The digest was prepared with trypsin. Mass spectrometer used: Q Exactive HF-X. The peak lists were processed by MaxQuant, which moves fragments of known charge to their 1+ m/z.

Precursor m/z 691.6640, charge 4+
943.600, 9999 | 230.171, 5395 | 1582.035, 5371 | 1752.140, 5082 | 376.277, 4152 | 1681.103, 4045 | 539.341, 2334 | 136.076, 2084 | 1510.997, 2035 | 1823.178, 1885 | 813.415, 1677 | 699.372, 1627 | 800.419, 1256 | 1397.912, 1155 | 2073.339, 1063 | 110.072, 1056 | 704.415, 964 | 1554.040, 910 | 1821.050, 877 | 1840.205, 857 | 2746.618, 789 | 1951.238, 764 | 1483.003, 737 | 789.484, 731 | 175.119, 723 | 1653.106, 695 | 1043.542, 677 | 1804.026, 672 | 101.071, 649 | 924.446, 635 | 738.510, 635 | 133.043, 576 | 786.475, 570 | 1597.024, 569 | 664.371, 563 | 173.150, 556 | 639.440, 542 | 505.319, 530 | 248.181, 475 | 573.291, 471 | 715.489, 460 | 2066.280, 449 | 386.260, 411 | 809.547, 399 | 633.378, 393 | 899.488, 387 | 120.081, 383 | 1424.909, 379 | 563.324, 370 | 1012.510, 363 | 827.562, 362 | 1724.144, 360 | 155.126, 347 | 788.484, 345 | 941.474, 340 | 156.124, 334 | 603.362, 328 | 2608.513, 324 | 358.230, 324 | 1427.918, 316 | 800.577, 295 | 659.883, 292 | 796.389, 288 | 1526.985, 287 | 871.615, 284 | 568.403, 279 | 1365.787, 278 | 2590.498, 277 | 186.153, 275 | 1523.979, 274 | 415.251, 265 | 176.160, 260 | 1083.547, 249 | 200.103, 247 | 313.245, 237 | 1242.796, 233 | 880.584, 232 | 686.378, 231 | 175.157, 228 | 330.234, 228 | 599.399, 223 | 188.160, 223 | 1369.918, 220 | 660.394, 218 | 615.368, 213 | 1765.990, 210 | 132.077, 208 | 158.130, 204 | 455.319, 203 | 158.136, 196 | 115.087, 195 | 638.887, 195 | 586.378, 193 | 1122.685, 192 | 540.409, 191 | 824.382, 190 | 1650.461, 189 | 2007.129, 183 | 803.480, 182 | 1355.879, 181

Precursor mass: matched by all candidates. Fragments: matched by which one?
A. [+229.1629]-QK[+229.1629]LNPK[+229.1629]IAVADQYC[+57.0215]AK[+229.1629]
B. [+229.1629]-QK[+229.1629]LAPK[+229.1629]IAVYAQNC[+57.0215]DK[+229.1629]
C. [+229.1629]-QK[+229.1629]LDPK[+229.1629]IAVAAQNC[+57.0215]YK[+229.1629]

Which one? C, [+229.1629]-QK[+229.1629]LDPK[+229.1629]IAVAAQNC[+57.0215]YK[+229.1629]. Count of matched b and y ions: 3 for A, 3 for B and 18 for C.

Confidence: confident, 99%
Identified fragments: {"376.277": "y1+ +K[+229.1629]", "539.341": "y2+ +Y", "699.372": "y3+ +C[+57.0215]", "813.415": "y4+ +N", "941.474": "y5+ +Q", "1012.510": "y6+ +A", "1083.547": "y7+ +A", "1821.050": "y12+", "358.230": "b1+ +[+229.1629]-Q", "715.489": "b2+ +K[+229.1629]", "943.600": "b4+ +LD", "1397.912": "b6+ +PK[+229.1629]", "1510.997": "b7+ +I", "1582.035": "b8+ +A", "1681.103": "b9+ +V", "1752.140": "b10+ +A", "1823.178": "b11+ +A", "1951.238": "b12+ +Q", "796.389": "y4-NH3+", "924.446": "y5-NH3+", "1804.026": "y12-NH3+", "330.234": "a1+", "800.577": "a3+", "1369.918": "a6+", "1483.003": "a7+", "1554.040": "a8+", "1653.106": "a9+", "1724.144": "a10+", "200.103": "internal AQ", "455.319": "internal PK[+229.1629]", "568.403": "internal PK[+229.1629]I", "586.378": "internal K[+229.1629]LD", "639.440": "internal PK[+229.1629]IA", "738.510": "internal PK[+229.1629]IAV", "809.547": "internal PK[+229.1629]IAVA", "101.071": "Q immonium", "133.043": "C(cam) immonium", "136.076": "Y immonium", "230.171": "whole tag"}